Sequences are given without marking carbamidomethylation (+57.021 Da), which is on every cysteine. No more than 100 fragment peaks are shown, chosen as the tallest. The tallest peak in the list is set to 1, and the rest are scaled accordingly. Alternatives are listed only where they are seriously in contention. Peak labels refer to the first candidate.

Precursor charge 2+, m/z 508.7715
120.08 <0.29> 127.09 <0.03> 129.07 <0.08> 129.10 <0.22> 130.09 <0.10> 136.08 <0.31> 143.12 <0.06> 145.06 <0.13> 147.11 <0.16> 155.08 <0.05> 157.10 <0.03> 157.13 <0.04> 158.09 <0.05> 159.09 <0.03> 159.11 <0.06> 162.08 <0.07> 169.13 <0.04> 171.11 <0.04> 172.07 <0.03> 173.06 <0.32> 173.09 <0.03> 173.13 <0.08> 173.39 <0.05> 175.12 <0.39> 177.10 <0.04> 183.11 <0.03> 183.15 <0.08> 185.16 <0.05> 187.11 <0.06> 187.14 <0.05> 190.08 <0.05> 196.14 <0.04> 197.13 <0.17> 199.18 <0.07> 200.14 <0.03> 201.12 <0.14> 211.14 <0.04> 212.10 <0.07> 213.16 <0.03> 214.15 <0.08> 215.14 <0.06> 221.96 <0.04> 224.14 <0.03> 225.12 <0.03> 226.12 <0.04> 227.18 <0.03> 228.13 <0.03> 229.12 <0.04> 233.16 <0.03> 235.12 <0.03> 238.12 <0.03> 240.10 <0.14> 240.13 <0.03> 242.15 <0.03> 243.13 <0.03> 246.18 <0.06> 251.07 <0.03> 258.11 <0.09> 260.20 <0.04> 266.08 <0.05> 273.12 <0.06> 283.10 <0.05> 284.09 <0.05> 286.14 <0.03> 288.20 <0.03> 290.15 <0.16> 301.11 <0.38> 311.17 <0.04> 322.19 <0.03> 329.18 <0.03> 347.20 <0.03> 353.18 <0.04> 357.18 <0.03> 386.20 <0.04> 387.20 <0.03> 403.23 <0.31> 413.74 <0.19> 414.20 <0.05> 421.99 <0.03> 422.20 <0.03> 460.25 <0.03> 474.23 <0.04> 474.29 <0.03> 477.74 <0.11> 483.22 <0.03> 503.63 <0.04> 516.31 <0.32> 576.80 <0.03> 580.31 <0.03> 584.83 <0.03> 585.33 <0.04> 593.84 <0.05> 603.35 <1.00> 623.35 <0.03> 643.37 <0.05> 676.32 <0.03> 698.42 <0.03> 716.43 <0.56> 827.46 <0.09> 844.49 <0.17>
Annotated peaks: 175.12 y1, 290.15 y2, 403.23 y3, 516.31 y4, 603.35 y5, 716.43 y6, 844.49 y7, 173.06 b1, 301.11 b2, 414.20 b3, 158.09 y1-17, 585.33 y5-18, 698.42 y6-18, 827.46 y7-17, 413.74 y7-18(2+), 283.10 b2-18, 284.09 b2-17, 483.22 b4-18, 145.06 a1, 273.12 a2, 386.20 a3, 173.13 internal-LS-28, 183.11 internal-LS-18, 199.18 internal-LL-28, 201.12 internal-LS, 214.15 internal-QL-28, 227.18 internal-LL, 229.12 internal-LD, 242.15 internal-QL, 311.17 internal-QLS-18, 329.18 internal-QLS
Matches: {"[+43.0058]-EQLSLLDR": 0.90}
Modifications: carbamylation on the N-terminus; Calculated monoisotopic mass: 1015.5298 Da; Mass error: -1.4 ppm; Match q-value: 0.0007

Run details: Protein digestion was performed with trypsin. For these measurements the instrument was Orbitrap Fusion and fragmentation was done by HCD.